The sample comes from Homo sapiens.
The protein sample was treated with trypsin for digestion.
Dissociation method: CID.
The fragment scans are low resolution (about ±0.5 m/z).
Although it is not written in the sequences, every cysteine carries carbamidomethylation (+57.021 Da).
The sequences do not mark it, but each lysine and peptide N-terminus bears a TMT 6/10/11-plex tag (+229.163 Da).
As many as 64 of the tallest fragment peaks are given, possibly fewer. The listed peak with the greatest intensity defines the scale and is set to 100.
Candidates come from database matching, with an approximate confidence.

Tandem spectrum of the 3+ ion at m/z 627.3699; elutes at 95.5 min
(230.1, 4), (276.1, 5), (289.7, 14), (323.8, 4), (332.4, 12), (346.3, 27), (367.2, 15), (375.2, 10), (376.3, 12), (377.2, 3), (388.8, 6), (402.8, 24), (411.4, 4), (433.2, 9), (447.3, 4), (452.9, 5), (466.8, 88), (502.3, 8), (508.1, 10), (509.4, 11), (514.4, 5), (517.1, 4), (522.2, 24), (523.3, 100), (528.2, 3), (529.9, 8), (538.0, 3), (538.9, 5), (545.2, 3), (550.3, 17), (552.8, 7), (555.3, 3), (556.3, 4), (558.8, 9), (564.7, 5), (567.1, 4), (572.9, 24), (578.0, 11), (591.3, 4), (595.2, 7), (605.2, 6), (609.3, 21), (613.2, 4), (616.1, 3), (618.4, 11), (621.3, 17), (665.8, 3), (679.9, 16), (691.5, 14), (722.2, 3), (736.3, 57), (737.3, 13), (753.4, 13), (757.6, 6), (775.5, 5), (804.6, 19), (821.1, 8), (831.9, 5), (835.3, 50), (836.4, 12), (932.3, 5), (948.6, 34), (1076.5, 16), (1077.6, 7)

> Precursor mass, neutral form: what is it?
M = (m/z − 1.00728) × 3 = 1879.088 Da.

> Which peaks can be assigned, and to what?
276.1 (y2 +TR); 375.2 (y3 +V); 522.2 (y4 +F); 621.3 (y5 +V); 736.3 (y6 +D); 835.3 (y7 +V); 948.6 (y8 +L); 1076.5 (y9 +Q); 538.9 (y9²⁺); 595.2 (y10²⁺ +L); 757.6 (y13²⁺ +PNI); 367.2 (b1 +H); 289.7 (b3²⁺ +PN); 346.3 (b4²⁺ +I); 804.6 (b5 +L); 402.8 (b5²⁺); 466.8 (b6²⁺ +Q); 523.3 (b7²⁺ +L); 572.9 (b8²⁺ +V); 679.9 (b10²⁺ +DV); 753.4 (b11²⁺ +F); 550.3 (a3); 737.3 (y6 iso1); 836.4 (y7 iso1); 1077.6 (y9 iso1)

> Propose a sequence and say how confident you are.
1) HPNILQLVDVFVTR, firm

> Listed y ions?
y2, y3, y4, y5, y6, y7, y8, y9, y10 and y13.

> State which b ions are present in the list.
b1, b3, b4, b5, b6, b7, b8, b10 and b11.